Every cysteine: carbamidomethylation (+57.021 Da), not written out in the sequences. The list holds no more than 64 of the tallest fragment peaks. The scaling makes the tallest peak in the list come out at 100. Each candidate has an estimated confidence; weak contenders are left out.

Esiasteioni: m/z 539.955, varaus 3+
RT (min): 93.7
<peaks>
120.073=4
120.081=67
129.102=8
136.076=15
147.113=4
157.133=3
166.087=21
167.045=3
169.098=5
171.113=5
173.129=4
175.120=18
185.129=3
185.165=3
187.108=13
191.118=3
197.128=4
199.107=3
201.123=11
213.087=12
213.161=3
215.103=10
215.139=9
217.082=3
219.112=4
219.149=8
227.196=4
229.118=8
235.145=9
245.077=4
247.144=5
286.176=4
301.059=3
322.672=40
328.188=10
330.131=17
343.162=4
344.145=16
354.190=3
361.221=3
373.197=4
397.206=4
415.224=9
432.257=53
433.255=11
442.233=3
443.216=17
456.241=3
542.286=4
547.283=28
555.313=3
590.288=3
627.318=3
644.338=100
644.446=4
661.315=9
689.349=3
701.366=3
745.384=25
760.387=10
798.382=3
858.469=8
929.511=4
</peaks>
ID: VDDLVFAITPDASVR
Probability: 0.99
Mods: none | Monoisotopic mass: 1616.8410 Da | Matched intensity: 79% | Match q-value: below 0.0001 | Neutral mass: 1616.843 Da | Order taken from the database: V1-D2, S13-V14
Annotated peaks: 120.08 = imm(F); 157.13 = internal AI-CO; 171.11 = internal TP-CO; 175.12 = y1; 185.13 = internal AI; 185.17 = internal LV-CO; 187.11 = a2; 191.12 = internal FA-CO; 197.13 = internal IT-H2O; 199.11 = internal TP; 201.12 = internal DL-CO; 213.09 = internal PD; 213.16 = internal LV; 215.10 = b2; 215.14 = internal IT; 219.11 = internal FA; 219.15 = internal VF-CO; 229.12 = internal DL; 247.14 = internal VF; 286.18 = internal AIT; 322.67 = y6++; 328.19 = internal DLV; 330.13 = b3; 344.15 = internal DDL; 361.22 = y3; 373.20 = y7++; 432.26 = y4; 443.22 = b4; 542.29 = b5; 547.28 = y5; 627.32 = y6-NH3; 644.34 = y6; 689.35 = b6; 745.38 = y7; 760.39 = b7; 858.47 = y8; 929.51 = y9

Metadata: The material is from Paracoccus denitrificans PD1222. Sample details: strain: PD1222; material: cells; time: mid-exponential phase; extract: SDS lysate, tryptic peptides (SP3). Protein digestion was performed with trypsin. Tandem mass spectra were obtained on Q Exactive.